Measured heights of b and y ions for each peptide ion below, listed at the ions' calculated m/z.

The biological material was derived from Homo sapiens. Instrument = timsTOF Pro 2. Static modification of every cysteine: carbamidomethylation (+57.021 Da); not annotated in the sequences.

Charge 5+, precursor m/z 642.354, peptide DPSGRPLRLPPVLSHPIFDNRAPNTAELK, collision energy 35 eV
```text
260.197 ... 0.513 <y2>
440.243 ... 0.765 <b8^2>
460.277 ... 0.504 <y4>
557.304 ... 0.798 <y10^2>
675.367 ... 0.420 <y6>
688.352 ... 0.824 <y12^2>
699.914 ... 0.714 <b13^2>
743.430 ... 0.824 <b14^2>
744.894 ... 0.605 <y13^2>
772.420 ... 1.000 <y7>
793.420 ... 0.647 <y14^2>
811.960 ... 0.933 <b15^2>
860.486 ... 0.580 <b16^2>
1375.696 ... 0.378 <y12>
1585.833 ... 0.378 <y14>
```

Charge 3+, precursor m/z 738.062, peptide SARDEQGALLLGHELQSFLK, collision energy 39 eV
```text
407.265 ... 0.800 <y3>
501.274 ... 0.386 <y8^2>
529.785 ... 0.627 <y9^2>
559.247 ... 0.683 <b5>
622.356 ... 0.545 <y5>
642.869 ... 0.379 <y11^2>
674.852 ... 1.000 <b13^2>
735.440 ... 0.331 <y6>
739.373 ... 0.855 <b14^2>
815.364 ... 0.303 <b8>
928.448 ... 0.228 <b9>
1001.541 ... 0.062 <y8>
1033.537 ... 0.372 <b19^2>
1041.532 ... 0.510 <b10>
1058.563 ... 0.531 <y9>
1211.638 ... 0.338 <b12>
```

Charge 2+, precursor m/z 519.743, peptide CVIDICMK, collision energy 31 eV
```text
260.106 ... 0.431 <b2>
278.153 ... 0.361 <y2>
438.184 ... 0.273 <y3>
488.217 ... 0.324 <b4>
551.268 ... 0.671 <y4>
601.301 ... 0.046 <b5>
666.295 ... 0.583 <y5>
779.379 ... 1.000 <y6>
878.447 ... 0.259 <y7>
```

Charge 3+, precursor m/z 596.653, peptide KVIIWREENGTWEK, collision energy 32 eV
```text
462.235 ... 0.473 <y3>
574.770 ... 0.479 <y9^2>
620.304 ... 0.171 <y5>
640.418 ... 0.288 <b5>
663.862 ... 0.514 <b11^2>
667.810 ... 0.651 <y10^2>
724.352 ... 0.637 <y11^2>
780.894 ... 1.000 <y12^2>
821.423 ... 0.665 <b13^2>
830.428 ... 0.870 <y13^2>
863.389 ... 0.315 <y7>
1334.612 ... 0.062 <y10>
```